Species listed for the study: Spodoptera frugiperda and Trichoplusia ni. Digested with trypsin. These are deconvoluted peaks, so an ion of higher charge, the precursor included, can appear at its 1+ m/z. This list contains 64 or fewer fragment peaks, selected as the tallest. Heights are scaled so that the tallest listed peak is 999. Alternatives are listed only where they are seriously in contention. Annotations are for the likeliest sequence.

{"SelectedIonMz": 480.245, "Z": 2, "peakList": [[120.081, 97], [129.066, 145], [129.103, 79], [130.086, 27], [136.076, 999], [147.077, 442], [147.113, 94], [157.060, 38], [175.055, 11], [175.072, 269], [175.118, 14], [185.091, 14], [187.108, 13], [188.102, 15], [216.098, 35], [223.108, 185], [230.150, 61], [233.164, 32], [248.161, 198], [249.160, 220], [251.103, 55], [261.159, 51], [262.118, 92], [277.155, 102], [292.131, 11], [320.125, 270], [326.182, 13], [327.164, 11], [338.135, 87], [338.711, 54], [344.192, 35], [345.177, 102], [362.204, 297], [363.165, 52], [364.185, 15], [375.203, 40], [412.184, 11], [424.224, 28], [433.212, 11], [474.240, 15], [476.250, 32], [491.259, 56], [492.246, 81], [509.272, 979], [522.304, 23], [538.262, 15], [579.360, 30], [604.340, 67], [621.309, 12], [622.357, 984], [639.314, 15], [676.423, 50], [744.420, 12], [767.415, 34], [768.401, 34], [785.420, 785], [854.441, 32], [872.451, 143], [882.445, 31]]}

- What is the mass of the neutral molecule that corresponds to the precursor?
  M = (m/z − 1.00728) × 2 = 958.475 Da.

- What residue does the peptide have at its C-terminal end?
  K, that is, lysine.

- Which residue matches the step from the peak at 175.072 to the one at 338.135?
  Measured gap 163.063 versus residue mass 163.063: a match to tyrosine (Y).

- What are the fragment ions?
  imm. F = 120.08, y1-18 = 129.10, y1-17 = 130.09, imm. Y = 136.08, a2 = 147.08, y1 = 147.11, b2-18 = 157.06, b2 = 175.07, int. NT-28 = 188.10, int. NT = 216.10, int. SY-28 = 223.11, y2-18 = 230.15, int. LF-28 = 233.16, y2 = 248.16, int. YL-28 = 249.16, int. SY = 251.10, int. LF = 261.16, int. FN = 262.12, int. YL = 277.16, b3-18 = 320.13, b3 = 338.14, y3-18 = 344.19, y3-17 = 345.18, y3 = 362.20, int. FNT = 363.17, int. SYL = 364.19, int. LFN = 375.20, int. YLF = 424.22, b4-18 = 433.21, int. LFNT = 476.25, y4-18 = 491.26, y4-17 = 492.25, y4 = 509.27, y5-18 = 604.34, y5 = 622.36, y6-18 = 767.42, y6-17 = 768.40, y6 = 785.42, y7-18 = 854.44, y7 = 872.45

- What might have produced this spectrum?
  SSYLFNTK (confidence 99%)

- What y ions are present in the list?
  y1, y2, y3, y4, y5, y6 and y7.

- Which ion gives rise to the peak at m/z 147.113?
  You are looking at y1 at m/z 147.113, which corresponds to the last residue (K), charge 1+.

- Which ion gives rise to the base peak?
  Peak at m/z 136.076, assigned imm. Y: the immonium ion of tyrosine.

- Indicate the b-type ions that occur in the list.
  b2 and b3.